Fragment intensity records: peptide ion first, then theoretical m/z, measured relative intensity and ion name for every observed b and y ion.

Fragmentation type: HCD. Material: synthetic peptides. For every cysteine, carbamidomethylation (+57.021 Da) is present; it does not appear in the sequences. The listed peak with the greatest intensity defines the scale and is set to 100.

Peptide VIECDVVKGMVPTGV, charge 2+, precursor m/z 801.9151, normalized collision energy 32
```
{118.086, 2} [y1]
{175.108, 8} [y2]
{213.160, 20} [b2]
{276.155, 13} [y3]
{342.202, 7} [b3]
{373.208, 100} [y4]
{472.277, 9} [y5]
{500.760, 1} [b9^2]
{502.233, 1} [b4]
{617.260, 15} [b5]
{716.328, 20} [b6]
{788.433, 10} [y8]
{815.397, 11} [b7]
{887.502, 5} [y9]
{986.570, 2} [y10]
{1000.513, 13} [b9]
{1101.597, 2} [y11]
{1131.554, 17} [b10]
{1230.622, 16} [b11]
{1261.628, 4} [y12]
{1390.671, 6} [y13]
```

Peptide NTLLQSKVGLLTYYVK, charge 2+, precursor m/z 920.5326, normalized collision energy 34
```
{147.113, 52} [y1]
{216.098, 96} [b2]
{246.181, 31} [y2]
{329.182, 100} [b3]
{409.245, 15} [y3]
{442.266, 39} [b4]
{572.308, 19} [y4]
{756.445, 14} [y13^2]
{956.545, 47} [y8]
{1054.625, 23} [b10]
{1055.614, 39} [y9]
{1398.799, 35} [y12]
{1511.883, 18} [y13]
```

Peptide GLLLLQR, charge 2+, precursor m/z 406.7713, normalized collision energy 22
```
{171.113, 36} [b2]
{175.119, 6} [y1]
{265.176, 2} [y4^2]
{284.197, 48} [b3]
{303.178, 18} [y2]
{321.719, 33} [y5^2]
{378.261, 1} [y6^2]
{397.281, 10} [b4]
{416.262, 88} [y3]
{510.365, 2} [b5]
{529.346, 100} [y4]
{638.424, 1} [b6]
{642.430, 80} [y5]
```

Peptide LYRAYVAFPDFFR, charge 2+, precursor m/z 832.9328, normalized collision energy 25
```
{175.119, 13} [y1]
{433.256, 12} [b3]
{469.256, 100} [y3]
{681.336, 9} [y5]
{828.404, 9} [y6]
{837.462, 4} [b7]
{899.441, 10} [y7]
{984.530, 13} [b8]
{1161.573, 3} [y9]
{1196.610, 67} [b10]
{1232.610, 14} [y10]
{1490.747, 10} [b12]
```

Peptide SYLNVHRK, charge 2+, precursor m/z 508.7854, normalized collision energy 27
```
{147.113, 100} [y1]
{251.103, 51} [b2]
{303.214, 15} [y2]
{383.738, 43} [y6^2]
{435.733, 13} [b7^2]
{440.273, 25} [y3]
{465.269, 11} [y7^2]
{539.341, 17} [y4]
{653.384, 59} [y5]
{766.468, 48} [y6]
```

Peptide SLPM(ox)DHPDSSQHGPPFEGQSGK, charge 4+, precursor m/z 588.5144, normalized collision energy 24
```
{147.113, 1} [y1]
{201.123, 10} [b2]
{473.735, 1} [y9^2]
{476.246, 1} [y5]
{502.246, 1} [y10^2]
{552.253, 3} [y16^3]
{570.775, 1} [y11^2]
{685.294, 2} [y19^3]
{717.645, 100} [y20^3]
{721.837, 1} [y14^2]
{755.339, 1} [y21^3]
{827.876, 1} [y16^2]
{849.410, 1} [y8]
{896.406, 1} [y17^2]
{946.463, 1} [y9]
{1003.484, 1} [y10]
```

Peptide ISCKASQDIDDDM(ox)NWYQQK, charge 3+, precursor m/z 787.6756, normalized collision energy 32
```
{147.113, 48} [y1]
{201.123, 45} [b2]
{275.171, 51} [y2]
{403.230, 47} [y3]
{445.705, 26} [b8^2]
{507.229, 16} [y7^2]
{560.286, 28} [b5]
{566.293, 100} [y4]
{647.318, 15} [b6]
{674.788, 20} [b12^2]
{752.373, 40} [y5]
{775.377, 24} [b7]
{866.416, 35} [y6]
{890.404, 96} [b8]
{1003.488, 25} [b9]
{1118.515, 14} [b10]
{1128.478, 16} [y8]
{1233.542, 13} [b11]
{1243.505, 24} [y9]
{1358.532, 25} [y10]
{1609.647, 12} [b14]
```

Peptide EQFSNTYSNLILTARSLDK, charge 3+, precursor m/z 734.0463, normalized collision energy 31
```
{147.113, 23} [y1]
{258.108, 90} [b2]
{262.140, 20} [y2]
{345.201, 2} [y6^2]
{375.224, 4} [y3]
{395.725, 7} [y7^2]
{405.177, 12} [b3]
{452.267, 14} [y8^2]
{462.256, 9} [y4]
{492.209, 2} [b4]
{508.809, 11} [y9^2]
{565.351, 4} [y10^2]
{618.357, 10} [y5]
{622.372, 12} [y11^2]
{665.888, 46} [y12^2]
{689.394, 18} [y6]
{707.299, 2} [b6]
{747.420, 63} [y13^2]
{790.442, 52} [y7]
{797.944, 65} [y14^2]
{854.965, 57} [y15^2]
{898.481, 100} [y16^2]
{903.526, 79} [y8]
{972.015, 90} [y17^2]
{1016.610, 42} [y9]
{1129.694, 10} [y10]
{1243.737, 11} [y11]
{1330.769, 23} [y12]
{1493.832, 8} [y13]
{1594.880, 2} [y14]
```

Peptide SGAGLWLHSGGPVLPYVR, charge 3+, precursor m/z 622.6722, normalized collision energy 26
```
{145.061, 31} [b2]
{175.119, 10} [y1]
{216.098, 18} [b3]
{267.655, 24} [y4^2]
{273.119, 11} [b4]
{274.187, 1} [y2]
{324.197, 5} [y5^2]
{386.203, 17} [b5]
{422.258, 13} [y7^2]
{512.254, 6} [b11^2]
{534.303, 100} [y4]
{560.780, 13} [b12^2]
{572.283, 18} [b6]
{610.315, 15} [b13^2]
{647.388, 24} [y5]
{647.867, 18} [y12^2]
{666.857, 5} [b14^2]
{685.367, 4} [b7]
{740.907, 54} [y13^2]
{746.456, 5} [y6]
{797.449, 15} [y14^2]
{822.426, 5} [b8]
{825.959, 47} [y15^2]
{843.509, 5} [y7]
{861.478, 18} [y16^2]
{889.989, 8} [y17^2]
{900.530, 5} [y8]
{957.552, 6} [y9]
{1023.501, 13} [b11]
{1044.584, 7} [y10]
{1181.643, 4} [y11]
{1219.622, 5} [b13]
{1332.706, 5} [b14]
```

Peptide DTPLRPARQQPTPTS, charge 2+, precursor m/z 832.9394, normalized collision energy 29
```
{217.082, 1} [b2]
{304.150, 8} [y3]
{502.251, 2} [y5]
{582.318, 3} [b10^2]
{583.320, 2} [b5]
{630.309, 1} [y6]
{681.368, 2} [b12^2]
{724.902, 6} [y13^2]
{775.426, 100} [y14^2]
{780.418, 2} [b14^2]
{907.511, 1} [b8]
{1082.559, 5} [y10]
```

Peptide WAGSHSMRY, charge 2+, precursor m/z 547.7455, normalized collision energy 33
```
{182.081, 12} [y1]
{258.124, 14} [b2]
{270.122, 2} [b5^2]
{315.145, 5} [b3]
{338.182, 4} [y2]
{347.160, 16} [y5^2]
{390.677, 5} [y6^2]
{402.177, 3} [b4]
{419.187, 28} [y7^2]
{454.706, 37} [y8^2]
{457.208, 3} [b8^2]
{469.223, 6} [y3]
{539.236, 100} [b5]
{556.255, 34} [y4]
{693.314, 22} [y5]
{780.346, 11} [y6]
{837.367, 83} [y7]
{908.404, 51} [y8]
```

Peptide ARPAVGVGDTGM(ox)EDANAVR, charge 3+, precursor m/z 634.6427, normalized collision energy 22
```
{175.119, 12} [y1]
{228.146, 8} [b2]
{274.187, 10} [y2]
{326.200, 6} [b7^2]
{412.225, 7} [b9^2]
{459.267, 19} [y4]
{461.208, 14} [y8^2]
{462.749, 18} [b10^2]
{489.719, 12} [y9^2]
{491.259, 10} [b11^2]
{495.304, 10} [b5]
{530.305, 13} [y5]
{540.243, 23} [y10^2]
{552.325, 10} [b6]
{564.777, 20} [b12^2]
{629.298, 100} [b13^2]
{645.331, 26} [y6]
{651.394, 19} [b7]
{708.415, 8} [b8]
{722.330, 11} [b15^2]
{774.374, 30} [y7]
{779.352, 10} [b16^2]
{823.442, 12} [b9]
{978.431, 16} [y9]
```